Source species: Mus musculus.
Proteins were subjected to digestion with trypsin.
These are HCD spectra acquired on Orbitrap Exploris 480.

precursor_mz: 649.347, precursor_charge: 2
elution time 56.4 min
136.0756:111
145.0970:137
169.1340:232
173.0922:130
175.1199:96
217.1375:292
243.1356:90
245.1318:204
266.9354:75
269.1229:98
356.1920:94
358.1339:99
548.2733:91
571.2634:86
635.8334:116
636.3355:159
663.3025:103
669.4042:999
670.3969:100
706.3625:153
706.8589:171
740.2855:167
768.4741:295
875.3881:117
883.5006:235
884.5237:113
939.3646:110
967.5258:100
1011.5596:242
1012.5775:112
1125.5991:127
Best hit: TANGADVPQGVIR
Match probability: 99%
Lower-ranked matches: none in contention
Modified residues: none
Theoretical neutral mass: 1296.6786 Da
Share of listed intensity explained: 47%
Backbone bonds with an ion: 6 of 12
Protein match: Rho GTPase-activating protein 18 (Arhgap18, Q8K0Q5)
Protein positions: 568-580
Organism: Mus musculus
Annotated peaks: 145.0970 = a2, 173.0922 = b2, 175.1199 = y1, 269.1229 = b3-H2O, 358.1339 = int. NGAD, 669.4042 = y6, 768.4741 = y7, 883.5006 = y8, 1011.5596 = y10, 1125.5991 = y11